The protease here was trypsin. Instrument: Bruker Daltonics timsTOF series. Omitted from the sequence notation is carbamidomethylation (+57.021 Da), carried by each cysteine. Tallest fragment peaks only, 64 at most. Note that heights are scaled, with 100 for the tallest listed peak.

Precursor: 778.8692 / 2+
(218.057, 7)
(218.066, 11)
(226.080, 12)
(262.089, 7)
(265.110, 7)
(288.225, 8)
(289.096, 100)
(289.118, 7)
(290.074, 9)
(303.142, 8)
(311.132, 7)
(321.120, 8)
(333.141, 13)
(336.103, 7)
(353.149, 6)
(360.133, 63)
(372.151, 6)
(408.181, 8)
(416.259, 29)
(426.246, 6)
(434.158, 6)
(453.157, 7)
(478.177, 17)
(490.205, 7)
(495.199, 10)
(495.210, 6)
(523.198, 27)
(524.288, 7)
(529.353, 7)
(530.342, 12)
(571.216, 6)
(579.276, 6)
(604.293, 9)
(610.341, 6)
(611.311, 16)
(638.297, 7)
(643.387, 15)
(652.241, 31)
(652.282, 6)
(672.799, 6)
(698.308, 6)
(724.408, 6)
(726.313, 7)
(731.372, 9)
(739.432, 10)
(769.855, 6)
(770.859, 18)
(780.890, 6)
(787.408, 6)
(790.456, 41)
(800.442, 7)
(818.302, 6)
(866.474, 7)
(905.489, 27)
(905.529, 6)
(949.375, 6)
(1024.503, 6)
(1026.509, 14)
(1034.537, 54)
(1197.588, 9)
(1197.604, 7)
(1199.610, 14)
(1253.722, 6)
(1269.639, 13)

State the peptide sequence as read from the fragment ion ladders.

The precursor ion (m/z 778.8692, charge 2+) has a neutral mass of 1555.724 Da.

y ladder as read from the C-terminus, with water plus a proton (19.018) as the base:
y(n) 416.259: +397.241 = an unread stretch
y(n) 529.353: +113.094 = L/I
y(n) 643.387: +114.034 = N
y(n) 790.456: +147.069 = F
y(n) 905.489: +115.033 = D
y(n) 1034.537: +129.048 = E
y(n) 1197.588: +163.051 = Y
From the last y ion to the whole peptide (MH+): 359.14 = an unread stretch

We read the b series from the N-terminus, starting from a proton (1.007):
b2 218.057: +217.050 = possibly C(+57.02) + G
b3 289.096: +71.039 = A
b4 360.133: +71.037 = A
b5 523.198: +163.065 = Y
b6 652.241: +129.043 = E

Putting the steps together: [gap 217.050]AAYEDFNL[gap 397.241]. This is not a full sequence. Each L may be isoleucine.

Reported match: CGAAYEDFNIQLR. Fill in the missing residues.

217.050: C[Carbamidomethyl]G, 217.052 by calculation
397.241: QLR, 397.244 by calculation
Total: 1555.709 Da calculated, 1555.724 Da from the precursor.

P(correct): 0.99
Matched peaks: [(289.096, "b3"), (360.133, "b4"), (1034.537, "y8"), (790.456, "y6"), (652.241, "b6"), (416.259, "y3"), (905.489, "y7"), (523.198, "b5"), (643.387, "y5"), (495.199, "a5"), (1197.588, "y9"), (529.353, "y4"), (218.057, "b2"), (769.855, "precursor-H2O++")]